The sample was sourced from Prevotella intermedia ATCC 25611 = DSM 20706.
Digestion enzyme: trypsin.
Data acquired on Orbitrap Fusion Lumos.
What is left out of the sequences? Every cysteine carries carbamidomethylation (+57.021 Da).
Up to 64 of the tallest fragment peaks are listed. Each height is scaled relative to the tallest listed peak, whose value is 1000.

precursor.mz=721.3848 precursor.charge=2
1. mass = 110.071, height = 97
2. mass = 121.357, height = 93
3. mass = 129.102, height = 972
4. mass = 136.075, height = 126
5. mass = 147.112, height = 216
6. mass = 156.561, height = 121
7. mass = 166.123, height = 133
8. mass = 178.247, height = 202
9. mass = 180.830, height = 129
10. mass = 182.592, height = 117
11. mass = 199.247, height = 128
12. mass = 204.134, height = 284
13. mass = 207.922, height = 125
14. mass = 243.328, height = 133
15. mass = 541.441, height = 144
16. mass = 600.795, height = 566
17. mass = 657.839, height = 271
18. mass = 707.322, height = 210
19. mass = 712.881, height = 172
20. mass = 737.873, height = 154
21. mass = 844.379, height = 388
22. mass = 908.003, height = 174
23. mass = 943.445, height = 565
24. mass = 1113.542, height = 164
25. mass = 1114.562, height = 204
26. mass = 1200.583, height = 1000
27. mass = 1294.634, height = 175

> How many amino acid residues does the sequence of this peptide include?
A total of 14 residues.

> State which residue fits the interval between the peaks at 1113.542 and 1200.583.
Difference 87.041, in line with serine (S) (residue mass 87.032).

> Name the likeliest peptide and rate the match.
  KISGIVHDESATGK [0.99]

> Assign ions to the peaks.
147.112 (y1) | 204.134 (y2) | 707.322 (y7) | 844.379 (y8) | 943.445 (y9) | 1113.542 (y11) | 1200.583 (y12) | 600.795 (y12^2) | 129.102 (y1-H2O) | 110.071 (Imm-H)

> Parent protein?
Endonuclease MutS2 (CTM53_12140, A0AAJ3VD43), residues 217 to 230 (other genes whose proteins hold it: 1).

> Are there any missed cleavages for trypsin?
Cleavage did not occur after K1; the total is 1.

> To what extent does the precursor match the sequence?
That is an error of -1.5 ppm, since the calculated m/z is 721.3859.